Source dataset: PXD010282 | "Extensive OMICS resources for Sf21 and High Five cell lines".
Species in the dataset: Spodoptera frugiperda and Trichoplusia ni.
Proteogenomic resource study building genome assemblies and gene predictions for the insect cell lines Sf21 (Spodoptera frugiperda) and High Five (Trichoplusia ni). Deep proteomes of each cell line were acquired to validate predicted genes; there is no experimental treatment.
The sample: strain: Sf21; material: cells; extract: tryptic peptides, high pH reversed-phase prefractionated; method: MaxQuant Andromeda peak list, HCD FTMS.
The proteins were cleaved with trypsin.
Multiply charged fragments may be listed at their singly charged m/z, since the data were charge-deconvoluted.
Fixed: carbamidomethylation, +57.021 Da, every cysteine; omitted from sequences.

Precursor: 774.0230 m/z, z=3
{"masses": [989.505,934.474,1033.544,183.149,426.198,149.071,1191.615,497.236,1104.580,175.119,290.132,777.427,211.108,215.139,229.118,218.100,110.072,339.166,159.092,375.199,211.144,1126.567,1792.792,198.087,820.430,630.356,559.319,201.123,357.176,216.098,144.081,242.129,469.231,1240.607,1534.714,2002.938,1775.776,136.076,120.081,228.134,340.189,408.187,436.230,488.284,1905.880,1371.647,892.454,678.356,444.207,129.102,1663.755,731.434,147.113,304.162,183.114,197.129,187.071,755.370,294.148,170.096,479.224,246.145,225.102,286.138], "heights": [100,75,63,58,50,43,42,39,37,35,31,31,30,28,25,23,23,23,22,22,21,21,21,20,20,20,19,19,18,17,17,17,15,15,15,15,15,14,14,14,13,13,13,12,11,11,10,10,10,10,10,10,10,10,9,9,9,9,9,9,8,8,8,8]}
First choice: WMPIEEYMNHPDVLEFNR - secure, 99%
Modifications: none
Chemical formula: C105H150N26O30S2
Monoisotopic mass: 2319.0453 Da
Measured neutral mass: 2319.047 Da
Residues whose order the peaks leave open: W1-M2, L14-E15, F16-N17
Fragment ions: 110.072 [immonium H] | 120.081 [immonium F] | 136.076 [immonium Y] | 159.092 [immonium W] | 175.119 [y1] | 290.132 [a2] | 340.189 [internal PIE] | 436.230 [y3] | 469.231 [internal PIEE] | 678.356 [y5] | 777.427 [y6] | 892.454 [y7] | 989.505 [y8] | 1126.567 [y9] | 1240.607 [y10] | 1371.647 [y11] | 1534.714 [y12] | 1663.755 [y13] | 1775.776 [y14-NH3] | 1792.792 [y14] | 1905.880 [y15] | 2002.938 [y16]